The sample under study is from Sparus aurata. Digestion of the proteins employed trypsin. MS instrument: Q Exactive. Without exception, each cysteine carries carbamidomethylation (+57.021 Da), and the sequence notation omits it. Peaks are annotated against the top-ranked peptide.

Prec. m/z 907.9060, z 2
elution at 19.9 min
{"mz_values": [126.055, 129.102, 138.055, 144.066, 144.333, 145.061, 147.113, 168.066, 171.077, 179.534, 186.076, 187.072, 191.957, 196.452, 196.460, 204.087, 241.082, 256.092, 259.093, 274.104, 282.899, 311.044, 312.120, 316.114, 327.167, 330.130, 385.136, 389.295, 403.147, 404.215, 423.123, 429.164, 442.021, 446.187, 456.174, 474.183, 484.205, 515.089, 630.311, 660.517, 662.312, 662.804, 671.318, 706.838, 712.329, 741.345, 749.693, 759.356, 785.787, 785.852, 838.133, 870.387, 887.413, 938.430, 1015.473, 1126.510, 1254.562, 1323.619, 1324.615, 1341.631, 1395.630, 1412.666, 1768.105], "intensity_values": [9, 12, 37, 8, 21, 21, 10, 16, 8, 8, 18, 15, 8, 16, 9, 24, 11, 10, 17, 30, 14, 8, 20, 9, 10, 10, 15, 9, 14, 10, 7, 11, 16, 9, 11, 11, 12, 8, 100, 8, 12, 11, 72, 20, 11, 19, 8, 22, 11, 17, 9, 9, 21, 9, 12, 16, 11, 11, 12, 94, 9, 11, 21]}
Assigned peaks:
  147.113 y(1) +K
  404.215 y(3) +QE
  630.311 y(5) +PE
  759.356 y(6) +E
  887.413 y(7) +Q
  1015.473 y(8) +Q
  1341.631 y(11) +PTQ
  671.318 y(11)^2
  1412.666 y(12) +A
  706.838 y(12)^2
  145.061 b(2) +SG
  274.104 b(3) +E
  403.147 b(4) +E
  474.183 b(5) +A
  129.102 y(1)-H2O
  741.345 y(6)-H2O
  870.387 y(7)-NH3
  1126.510 y(9)-NH3
  1323.619 y(11)-H2O
  1324.615 y(11)-NH3
  662.312 y(11)-H2O^2
  662.804 y(11)-NH3^2
  1395.630 y(12)-NH3
  256.092 b(3)-H2O
  385.136 b(4)-H2O
  456.174 b(5)-H2O
  446.187 a(5)
  187.072 int. GE
  241.082 int. EE-H2O
  259.093 int. EE
  312.120 int. EEA-H2O
  316.114 int. GEE
  327.167 int. PTQ
  330.130 int. EEA
  484.205 int. QEPE
  712.329 int. PTQQQE
Peptide call: SGEEAPTQQQEPEQEK - 99%
Elemental formula: C73H115N21O33
Calculated mass: 1813.7966 Da
Precursor error: +0.5 ppm
Bond coverage: 10 of 15
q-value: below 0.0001
Organism: Sparus aurata
Neutral mass: 1813.797 Da